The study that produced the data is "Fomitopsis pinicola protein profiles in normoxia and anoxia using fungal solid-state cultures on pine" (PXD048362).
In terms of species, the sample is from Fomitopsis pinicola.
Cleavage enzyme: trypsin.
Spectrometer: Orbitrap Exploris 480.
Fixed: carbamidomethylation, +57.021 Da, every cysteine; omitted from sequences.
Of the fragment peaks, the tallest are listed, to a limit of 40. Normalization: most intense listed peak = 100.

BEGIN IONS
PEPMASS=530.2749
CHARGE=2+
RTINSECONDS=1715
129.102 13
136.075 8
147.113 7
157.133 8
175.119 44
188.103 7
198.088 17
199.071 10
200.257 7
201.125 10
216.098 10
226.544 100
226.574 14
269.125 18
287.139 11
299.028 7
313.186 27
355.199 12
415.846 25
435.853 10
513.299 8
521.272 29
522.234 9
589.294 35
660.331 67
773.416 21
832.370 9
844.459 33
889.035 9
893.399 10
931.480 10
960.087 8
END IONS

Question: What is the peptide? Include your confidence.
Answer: QSAIAGELDR [99%]

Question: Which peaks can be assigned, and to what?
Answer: 175.119 (y1), 188.103 (a2), 198.088 (b2-H2O), 199.071 (b2-NH3), 216.098 (b2), 269.125 (b3-H2O), 313.186 (int(AIAG)), 521.272 (parent-H2O 2+), 589.294 (y5), 660.331 (y6), 773.416 (y7), 844.459 (y8), 931.480 (y9)

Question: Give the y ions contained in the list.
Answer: y1, y5, y6, y7, y8 and y9.

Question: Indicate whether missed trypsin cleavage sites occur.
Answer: No missed sites.

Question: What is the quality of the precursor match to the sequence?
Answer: theoretical_mz=530.2751; error=-0.4 ppm.

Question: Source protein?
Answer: Pre-mRNA-splicing factor RSE1 (DAEQUDRAFT_770201, A0A165L1G2, Daedalea quercina), residues 1185 to 1194 (not unique: other genes encoding it, 1).